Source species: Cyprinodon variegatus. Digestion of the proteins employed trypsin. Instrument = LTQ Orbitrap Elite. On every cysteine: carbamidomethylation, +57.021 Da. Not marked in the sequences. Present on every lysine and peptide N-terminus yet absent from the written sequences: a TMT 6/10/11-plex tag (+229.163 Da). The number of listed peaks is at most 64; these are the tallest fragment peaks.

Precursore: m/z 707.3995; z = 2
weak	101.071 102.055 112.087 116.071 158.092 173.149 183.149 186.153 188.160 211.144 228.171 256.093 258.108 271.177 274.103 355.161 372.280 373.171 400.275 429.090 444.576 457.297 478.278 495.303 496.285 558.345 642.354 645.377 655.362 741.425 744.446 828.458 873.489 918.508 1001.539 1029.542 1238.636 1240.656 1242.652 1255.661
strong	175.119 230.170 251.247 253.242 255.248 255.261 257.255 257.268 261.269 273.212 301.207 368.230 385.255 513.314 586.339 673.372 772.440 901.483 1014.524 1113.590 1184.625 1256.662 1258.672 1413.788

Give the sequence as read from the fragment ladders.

The precursor appears at m/z 707.3995 with charge 2+; its neutral mass is 1412.784 Da.

y ions, from the C-terminus, starting at water plus a proton (19.018):
y1 175.119: +156.101 = R
y3 385.255: +210.136 = a gap consistent with L/I + P
y4 513.314: +128.059 = Q
y5 642.354: +129.040 = E
y6 741.425: +99.071 = V
y7 828.458: +87.033 = S
y(n) 1014.524: +186.066 = a gap consistent with W, or A + D, or E + G
y(n) 1113.590: +99.066 = V
MH+ exceeds the last y ion by 300.20, corresponding to A with the terminal +229.16

b series, reading in from the N-terminus, initial value a proton (1.007):
b1 301.207: +300.200 = A with the terminal +229.16
b2 400.275: +99.068 = V
b3 457.297: +57.022 = G
b4 586.339: +129.042 = E
b5 673.372: +87.033 = S
b6 772.440: +99.068 = V
b7 901.483: +129.043 = E
b8 1029.542: +128.059 = Q
Remainder from the last b ion to MH+ minus water: 366.24 = an open gap

So far the sequence reads AVGESVEQ(210.136 Da)R, with masses in place of the unread parts.

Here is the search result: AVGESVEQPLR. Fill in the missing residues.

Gap 210.136 -> PL (210.137)
Total: 1412.783 Da calculated, 1412.784 Da from the precursor.

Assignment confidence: 99%
Peak annotations: Q immonium at 101.071, E immonium at 102.055, R-17 immonium at 112.087, y1-17 at 158.092, y1 at 175.119, cleaved tag at 230.170, int(GES-18) at 256.093, y2-17 at 271.177, a1 at 273.212, int(GES) at 274.103, b1 at 301.207, int(EQP) at 355.161, y3-17 at 368.230, a2 at 372.280, int(VGES) at 373.171, y3 at 385.255, b2 at 400.275, b3 at 457.297, y4-18 at 495.303, y4-17 at 496.285, y4 at 513.314, a4 at 558.345, b4 at 586.339, y5 at 642.354, a5 at 645.377, b5-18 at 655.362, b5 at 673.372, y6 at 741.425, a6 at 744.446, b6 at 772.440, y7 at 828.458, a7 at 873.489, b7 at 901.483, y9 at 1014.524, b8 at 1029.542, y10 at 1113.590, prec at 1413.788